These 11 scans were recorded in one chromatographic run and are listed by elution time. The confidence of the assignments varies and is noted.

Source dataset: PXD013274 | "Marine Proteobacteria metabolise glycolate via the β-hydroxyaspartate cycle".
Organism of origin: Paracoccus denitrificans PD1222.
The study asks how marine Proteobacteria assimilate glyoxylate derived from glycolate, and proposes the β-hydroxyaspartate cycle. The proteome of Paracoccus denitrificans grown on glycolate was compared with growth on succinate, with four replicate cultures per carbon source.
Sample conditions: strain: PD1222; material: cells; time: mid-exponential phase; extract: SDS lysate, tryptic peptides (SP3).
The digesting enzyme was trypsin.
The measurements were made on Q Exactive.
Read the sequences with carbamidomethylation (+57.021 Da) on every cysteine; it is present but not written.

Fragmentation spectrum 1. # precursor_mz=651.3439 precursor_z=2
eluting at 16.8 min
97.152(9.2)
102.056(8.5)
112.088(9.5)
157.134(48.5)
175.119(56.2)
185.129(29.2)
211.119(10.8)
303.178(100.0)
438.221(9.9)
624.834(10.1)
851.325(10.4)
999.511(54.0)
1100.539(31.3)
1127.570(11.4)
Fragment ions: 102.06 is E immonium, 112.09 is R-NH3 immonium, 157.13 is a2, 175.12 is y1, 185.13 is b2, 303.18 is y2, 438.22 is y7(2+), 999.51 is b9, 1100.54 is y9-NH3, 1127.57 is b10
Candidates:
1. AILEESRAEQR (0.85)
Chemical formula: C53H92N18O20 | Taxon: Paracoccus denitrificans

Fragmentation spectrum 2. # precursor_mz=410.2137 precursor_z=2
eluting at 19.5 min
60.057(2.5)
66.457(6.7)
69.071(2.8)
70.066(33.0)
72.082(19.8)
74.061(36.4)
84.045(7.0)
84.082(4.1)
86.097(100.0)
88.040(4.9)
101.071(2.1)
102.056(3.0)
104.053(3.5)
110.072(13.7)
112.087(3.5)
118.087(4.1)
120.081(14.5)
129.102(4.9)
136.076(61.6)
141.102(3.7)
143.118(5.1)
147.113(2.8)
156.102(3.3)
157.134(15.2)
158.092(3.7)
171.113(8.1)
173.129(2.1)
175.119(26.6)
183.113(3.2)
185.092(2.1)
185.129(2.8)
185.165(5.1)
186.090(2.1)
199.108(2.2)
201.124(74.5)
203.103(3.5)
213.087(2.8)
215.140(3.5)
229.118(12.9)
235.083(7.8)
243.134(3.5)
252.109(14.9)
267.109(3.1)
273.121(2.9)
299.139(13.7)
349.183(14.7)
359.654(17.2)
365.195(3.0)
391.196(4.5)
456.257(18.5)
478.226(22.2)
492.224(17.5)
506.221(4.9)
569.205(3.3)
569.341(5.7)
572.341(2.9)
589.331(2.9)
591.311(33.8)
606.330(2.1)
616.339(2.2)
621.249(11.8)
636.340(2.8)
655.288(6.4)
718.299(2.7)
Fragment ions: 84.05 is E-H2O immonium, 86.10 is L/I immonium, 88.04 is a1, 102.06 is E immonium, 112.09 is R-NH3 immonium, 158.09 is y1-NH3, 175.12 is y1, 201.12 is a2, 229.12 is b2, 349.18 is y3, 478.23 is y4, 591.31 is y5
Candidates:
1. DIIESSR (0.45)

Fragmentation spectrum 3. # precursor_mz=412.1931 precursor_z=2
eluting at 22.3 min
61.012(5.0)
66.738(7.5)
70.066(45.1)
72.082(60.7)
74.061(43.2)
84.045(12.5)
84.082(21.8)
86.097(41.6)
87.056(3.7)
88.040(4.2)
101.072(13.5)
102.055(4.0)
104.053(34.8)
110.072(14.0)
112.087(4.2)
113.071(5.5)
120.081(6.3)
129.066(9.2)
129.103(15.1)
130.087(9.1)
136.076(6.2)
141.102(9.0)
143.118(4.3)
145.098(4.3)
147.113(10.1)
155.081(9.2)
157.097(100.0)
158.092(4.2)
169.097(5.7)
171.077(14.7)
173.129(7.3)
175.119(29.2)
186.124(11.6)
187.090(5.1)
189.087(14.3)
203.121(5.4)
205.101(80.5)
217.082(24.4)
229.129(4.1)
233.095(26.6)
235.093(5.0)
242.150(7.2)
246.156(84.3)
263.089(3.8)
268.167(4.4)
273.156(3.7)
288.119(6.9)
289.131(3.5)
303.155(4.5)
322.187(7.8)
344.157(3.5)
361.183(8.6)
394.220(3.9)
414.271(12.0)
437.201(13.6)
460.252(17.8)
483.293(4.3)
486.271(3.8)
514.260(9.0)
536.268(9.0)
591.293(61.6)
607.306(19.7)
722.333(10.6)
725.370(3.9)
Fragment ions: 72.08 is V immonium, 74.06 is a1, 88.04 is D immonium, 104.05 is M immonium, 112.09 is R-NH3 immonium, 158.09 is y1-NH3, 175.12 is y1, 205.10 is a2, 229.13 is y2-NH3, 233.10 is b2, 235.09 is internal MM-CO, 246.16 is y2, 263.09 is internal MM, 344.16 is y3-NH3, 361.18 is y3, 460.25 is y4, 591.29 is y5, 722.33 is y6
Candidates:
1. TMMVDAR (0.90)
Chemical formula: C32H58N10O11S2

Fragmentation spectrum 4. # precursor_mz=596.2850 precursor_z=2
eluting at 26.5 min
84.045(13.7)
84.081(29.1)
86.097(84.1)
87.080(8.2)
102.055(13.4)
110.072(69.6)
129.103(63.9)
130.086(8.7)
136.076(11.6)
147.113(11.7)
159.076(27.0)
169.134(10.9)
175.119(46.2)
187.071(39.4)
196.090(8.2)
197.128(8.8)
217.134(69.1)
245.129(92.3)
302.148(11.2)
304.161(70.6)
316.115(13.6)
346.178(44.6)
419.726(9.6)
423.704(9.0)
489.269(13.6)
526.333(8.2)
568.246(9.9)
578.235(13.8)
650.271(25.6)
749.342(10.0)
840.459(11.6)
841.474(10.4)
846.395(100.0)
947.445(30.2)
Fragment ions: 84.05 is E-H2O immonium, 102.06 is E immonium, 169.13 is internal PV-CO, 175.12 is y1, 197.13 is internal PV, 217.13 is a2, 245.13 is b2, 304.16 is y2, 346.18 is b3, 423.70 is y8(2+), 650.27 is y6, 749.34 is y7, 846.40 is y8, 947.45 is y9
Candidates:
1. PFTPVSGSDER (0.90)
Chemical formula: C51H78N14O19

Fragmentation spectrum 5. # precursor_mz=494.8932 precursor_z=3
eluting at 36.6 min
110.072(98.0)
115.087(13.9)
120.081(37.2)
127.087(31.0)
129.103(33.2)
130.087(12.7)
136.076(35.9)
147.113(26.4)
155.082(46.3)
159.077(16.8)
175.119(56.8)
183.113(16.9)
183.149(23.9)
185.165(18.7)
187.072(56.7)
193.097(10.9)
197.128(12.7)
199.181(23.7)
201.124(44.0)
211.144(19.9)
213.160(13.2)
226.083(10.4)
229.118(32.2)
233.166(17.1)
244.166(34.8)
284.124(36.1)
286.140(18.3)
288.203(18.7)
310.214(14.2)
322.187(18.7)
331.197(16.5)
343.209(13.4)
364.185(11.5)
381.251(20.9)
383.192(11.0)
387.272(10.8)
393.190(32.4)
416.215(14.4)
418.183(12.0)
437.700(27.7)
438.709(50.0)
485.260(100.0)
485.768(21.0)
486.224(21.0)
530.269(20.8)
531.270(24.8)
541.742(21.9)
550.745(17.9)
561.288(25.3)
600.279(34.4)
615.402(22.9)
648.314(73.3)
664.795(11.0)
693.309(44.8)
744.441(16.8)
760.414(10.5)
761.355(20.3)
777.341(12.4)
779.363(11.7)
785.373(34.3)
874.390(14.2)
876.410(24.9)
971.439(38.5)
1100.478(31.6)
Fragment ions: 110.07 is H immonium, 120.08 is F immonium, 127.09 is a2, 136.08 is Y immonium, 155.08 is b2, 159.08 is internal GE-CO, 175.12 is y1, 187.07 is internal GE, 201.12 is internal EV-CO, 229.12 is internal EV, 284.12 is b3, 286.14 is internal GEV, 322.19 is y2, 383.19 is b4, 393.19 is y5(2+), 418.18 is b8(2+), 486.22 is y7(2+), 541.74 is y8-H2O(2+), 550.75 is y8(2+), 600.28 is y9(2+), 648.31 is y4, 664.80 is y10(2+), 693.31 is y11(2+), 785.37 is y5, 971.44 is y7, 1100.48 is y8
Candidates:
1. PGEVEGEHYYFR (0.90)
Chemical formula: C68H91N17O21

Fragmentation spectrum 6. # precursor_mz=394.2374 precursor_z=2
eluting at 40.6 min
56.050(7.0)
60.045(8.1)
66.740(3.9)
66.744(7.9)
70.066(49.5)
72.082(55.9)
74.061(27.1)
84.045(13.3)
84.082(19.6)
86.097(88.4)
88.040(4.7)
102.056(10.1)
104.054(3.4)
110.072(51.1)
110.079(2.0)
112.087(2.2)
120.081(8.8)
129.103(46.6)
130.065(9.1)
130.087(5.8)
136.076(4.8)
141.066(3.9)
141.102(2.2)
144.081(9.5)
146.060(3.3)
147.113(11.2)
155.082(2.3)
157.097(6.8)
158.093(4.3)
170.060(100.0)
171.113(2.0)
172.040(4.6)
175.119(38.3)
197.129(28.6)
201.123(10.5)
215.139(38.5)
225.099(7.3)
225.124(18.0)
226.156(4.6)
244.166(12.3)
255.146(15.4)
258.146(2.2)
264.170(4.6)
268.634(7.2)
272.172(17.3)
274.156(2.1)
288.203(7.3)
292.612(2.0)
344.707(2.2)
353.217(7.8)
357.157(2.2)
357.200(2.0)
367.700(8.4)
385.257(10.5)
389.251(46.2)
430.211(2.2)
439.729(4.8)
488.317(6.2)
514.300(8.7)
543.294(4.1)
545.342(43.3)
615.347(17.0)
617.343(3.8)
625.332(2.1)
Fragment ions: 72.08 is V immonium, 74.06 is T immonium, 84.05 is E-H2O immonium, 86.10 is L/I immonium, 102.06 is a1, 112.09 is R-NH3 immonium, 158.09 is y1-NH3, 175.12 is y1, 215.14 is a2, 225.12 is b2-H2O, 258.15 is internal GVT, 264.17 is y5-H2O(2+), 288.20 is y2, 389.25 is y3, 488.32 is y4, 545.34 is y5
Candidates:
1. ELGVTLR (0.85)
Chemical formula: C34H62N10O11 | Taxon: Paracoccus denitrificans

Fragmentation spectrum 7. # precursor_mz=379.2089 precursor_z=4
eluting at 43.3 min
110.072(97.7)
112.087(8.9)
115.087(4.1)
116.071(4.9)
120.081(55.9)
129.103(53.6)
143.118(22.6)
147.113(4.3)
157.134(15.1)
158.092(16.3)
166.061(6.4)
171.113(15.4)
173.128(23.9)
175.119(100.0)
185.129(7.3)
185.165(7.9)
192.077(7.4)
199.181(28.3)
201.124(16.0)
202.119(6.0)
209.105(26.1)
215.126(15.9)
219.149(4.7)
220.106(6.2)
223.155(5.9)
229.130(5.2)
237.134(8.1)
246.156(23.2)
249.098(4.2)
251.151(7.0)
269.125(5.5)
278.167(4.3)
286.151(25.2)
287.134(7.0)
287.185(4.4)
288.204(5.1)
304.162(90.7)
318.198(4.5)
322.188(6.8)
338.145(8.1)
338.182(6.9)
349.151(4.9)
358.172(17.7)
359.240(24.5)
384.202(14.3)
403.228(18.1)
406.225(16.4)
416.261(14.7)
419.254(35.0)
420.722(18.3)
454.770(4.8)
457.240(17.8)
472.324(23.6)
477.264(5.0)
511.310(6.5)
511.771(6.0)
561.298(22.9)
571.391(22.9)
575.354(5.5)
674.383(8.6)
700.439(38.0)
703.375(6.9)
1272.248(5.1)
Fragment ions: -
Candidates: unidentified

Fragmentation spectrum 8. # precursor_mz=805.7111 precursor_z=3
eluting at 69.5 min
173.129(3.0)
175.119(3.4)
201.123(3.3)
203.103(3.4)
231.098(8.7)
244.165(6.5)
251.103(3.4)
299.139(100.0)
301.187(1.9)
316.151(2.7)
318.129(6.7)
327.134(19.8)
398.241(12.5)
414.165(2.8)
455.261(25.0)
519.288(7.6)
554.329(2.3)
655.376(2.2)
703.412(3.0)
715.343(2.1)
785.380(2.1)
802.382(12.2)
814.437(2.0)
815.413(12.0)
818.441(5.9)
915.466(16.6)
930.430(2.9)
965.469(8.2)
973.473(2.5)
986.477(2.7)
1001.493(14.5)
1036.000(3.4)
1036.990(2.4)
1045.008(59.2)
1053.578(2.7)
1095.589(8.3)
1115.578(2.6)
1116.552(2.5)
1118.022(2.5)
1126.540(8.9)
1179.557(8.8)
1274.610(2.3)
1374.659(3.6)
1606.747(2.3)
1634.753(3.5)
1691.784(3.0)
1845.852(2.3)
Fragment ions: 173.13 is internal LS-CO, 201.12 is internal LS, 244.17 is y2, 251.10 is internal YS, 299.14 is a2, 301.19 is y3, 327.13 is b2, 398.24 is y4, 414.17 is b3, 455.26 is y5, 554.33 is y6, 655.38 is y7, 815.41 is y8, 915.47 is y17(2+), 930.43 is y9, 1001.49 is y19(2+), 1036.00 is y20-H2O(2+), 1045.01 is y20(2+), 1118.02 is y21-NH3(2+), 1126.54 is y21(2+), 1374.66 is y13
Candidates:
1. YYSGDGLERPLSFDCTVGPGPK (0.90)
Chemical formula: C107H159N27O35S

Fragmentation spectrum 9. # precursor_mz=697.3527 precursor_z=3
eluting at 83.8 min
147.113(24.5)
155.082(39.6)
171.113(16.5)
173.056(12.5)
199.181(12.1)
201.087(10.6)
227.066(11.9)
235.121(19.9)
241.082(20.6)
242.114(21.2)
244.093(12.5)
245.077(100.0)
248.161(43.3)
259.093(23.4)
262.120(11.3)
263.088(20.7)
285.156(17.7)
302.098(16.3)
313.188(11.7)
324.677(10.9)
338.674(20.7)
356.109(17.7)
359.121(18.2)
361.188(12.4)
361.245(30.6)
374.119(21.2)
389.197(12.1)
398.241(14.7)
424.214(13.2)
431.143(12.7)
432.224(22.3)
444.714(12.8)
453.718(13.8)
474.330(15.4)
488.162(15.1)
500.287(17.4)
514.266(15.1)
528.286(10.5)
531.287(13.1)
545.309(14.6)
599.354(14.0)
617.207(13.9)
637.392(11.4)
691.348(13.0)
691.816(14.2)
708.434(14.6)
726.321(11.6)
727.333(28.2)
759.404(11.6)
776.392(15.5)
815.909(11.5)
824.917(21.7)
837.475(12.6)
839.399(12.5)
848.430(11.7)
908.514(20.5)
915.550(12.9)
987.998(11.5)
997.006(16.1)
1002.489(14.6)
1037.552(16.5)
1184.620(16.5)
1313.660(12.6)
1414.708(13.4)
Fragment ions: 147.11 is y1, 155.08 is b2, 201.09 is internal EA, 235.12 is internal PH, 242.11 is b3, 248.16 is y2, 338.67 is b7(2+), 361.25 is y3, 389.20 is b8(2+), 424.21 is b5-H2O, 444.71 is b9-H2O(2+), 453.72 is b9(2+), 474.33 is y4, 637.39 is y5, 691.35 is precursor-H2O(3+), 691.82 is b13(2+), 708.43 is y6, 727.33 is b14(2+), 776.39 is y13(2+), 815.91 is y14-H2O(2+), 824.92 is y14(2+), 837.48 is y7, 908.51 is y8, 988.00 is y18-H2O(2+), 997.01 is y18(2+), 1037.55 is y9, 1184.62 is y10, 1313.66 is y11, 1414.71 is y12
Candidates:
1. PGSVTPHTEFEAEAYILTK (0.90)
Chemical formula: C95H144N22O31

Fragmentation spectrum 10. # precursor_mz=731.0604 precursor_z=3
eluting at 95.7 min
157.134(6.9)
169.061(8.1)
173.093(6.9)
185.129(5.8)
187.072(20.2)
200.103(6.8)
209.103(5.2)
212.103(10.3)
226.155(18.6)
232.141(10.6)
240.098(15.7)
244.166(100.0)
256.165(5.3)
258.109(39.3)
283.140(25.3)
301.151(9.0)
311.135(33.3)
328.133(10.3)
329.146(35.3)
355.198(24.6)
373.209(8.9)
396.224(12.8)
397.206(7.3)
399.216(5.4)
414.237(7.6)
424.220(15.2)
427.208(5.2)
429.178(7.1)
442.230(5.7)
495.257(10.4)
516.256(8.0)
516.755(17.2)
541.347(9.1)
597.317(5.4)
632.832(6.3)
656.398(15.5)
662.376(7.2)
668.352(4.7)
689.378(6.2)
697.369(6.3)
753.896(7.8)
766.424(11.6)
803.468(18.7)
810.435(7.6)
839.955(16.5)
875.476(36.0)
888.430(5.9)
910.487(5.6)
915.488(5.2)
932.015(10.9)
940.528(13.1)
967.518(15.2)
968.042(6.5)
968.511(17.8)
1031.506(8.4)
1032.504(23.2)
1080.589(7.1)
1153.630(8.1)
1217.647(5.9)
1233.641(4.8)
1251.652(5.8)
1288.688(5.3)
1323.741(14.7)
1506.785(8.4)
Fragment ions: 157.13 is internal AI-CO, 169.06 is b2-H2O, 185.13 is internal AI, 187.07 is b2, 200.10 is internal GAA, 209.10 is internal AH, 226.16 is y2-H2O, 240.10 is b3-H2O, 244.17 is y2, 256.17 is internal AAI, 258.11 is b3, 301.15 is a4, 311.14 is b4-H2O, 329.15 is b4, 355.20 is y3-H2O, 373.21 is y3, 414.24 is a5, 424.22 is b5-H2O, 427.21 is internal AFAH, 442.23 is b5, 495.26 is b6-H2O, 656.40 is y6, 662.38 is y12(2+), 766.42 is y14(2+), 803.47 is y7, 839.96 is y15(2+), 875.48 is y16(2+), 932.02 is y17(2+), 940.53 is y8, 1153.63 is y10, 1233.64 is b13-H2O, 1251.65 is b13, 1323.74 is y12
Candidates:
1. EGAAIAFAHGLNVHFGLIEPK (0.90)
Chemical formula: C102H155N27O27

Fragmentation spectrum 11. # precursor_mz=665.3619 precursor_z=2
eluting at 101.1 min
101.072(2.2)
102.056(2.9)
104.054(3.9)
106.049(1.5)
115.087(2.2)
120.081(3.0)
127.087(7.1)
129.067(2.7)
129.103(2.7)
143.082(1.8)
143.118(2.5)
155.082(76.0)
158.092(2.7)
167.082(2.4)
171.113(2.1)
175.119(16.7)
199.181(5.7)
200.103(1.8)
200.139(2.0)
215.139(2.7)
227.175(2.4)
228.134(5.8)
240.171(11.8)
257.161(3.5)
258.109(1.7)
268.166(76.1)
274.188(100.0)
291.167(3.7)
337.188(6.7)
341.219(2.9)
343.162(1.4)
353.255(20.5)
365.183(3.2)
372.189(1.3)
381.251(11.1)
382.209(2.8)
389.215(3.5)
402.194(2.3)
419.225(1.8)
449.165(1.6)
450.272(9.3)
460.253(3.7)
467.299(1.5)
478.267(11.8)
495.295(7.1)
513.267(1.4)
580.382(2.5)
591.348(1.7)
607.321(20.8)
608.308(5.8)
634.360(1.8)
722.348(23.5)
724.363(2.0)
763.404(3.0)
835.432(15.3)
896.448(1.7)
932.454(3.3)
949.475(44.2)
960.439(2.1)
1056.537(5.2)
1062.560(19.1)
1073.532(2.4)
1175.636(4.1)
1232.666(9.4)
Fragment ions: 120.08 is F immonium, 127.09 is a2, 143.12 is internal GL-CO, 155.08 is b2, 158.09 is y1-NH3, 171.11 is internal GL, 175.12 is y1, 199.18 is internal LI-CO, 200.14 is internal IN-CO, 227.18 is internal LI, 228.13 is internal IN, 240.17 is a3, 257.16 is y2-NH3, 268.17 is b3, 274.19 is y2, 341.22 is internal LIN, 343.16 is internal NLD, 353.26 is a4, 372.19 is y3-NH3, 381.25 is b4, 389.22 is y3, 449.17 is internal DFAD, 460.25 is y4, 467.30 is a5, 478.27 is b5-NH3, 495.30 is b5, 591.35 is b6-NH3, 607.32 is y5, 722.35 is y6, 835.43 is y7, 932.45 is y8-NH3, 949.48 is y8, 1056.54 is b10, 1062.56 is y9, 1175.64 is y10, 1232.67 is y11
Candidates:
1. PGLINLDFADVR (0.90)
Chemical formula: C60H96N16O18
Probably mixed in: AAGAEIVGAEDLMETIQSGK (3+, m/z 664.00): 143.08 is b2, 200.10 is b3, 291.17 is y3, 419.23 is y4, 513.27 is b6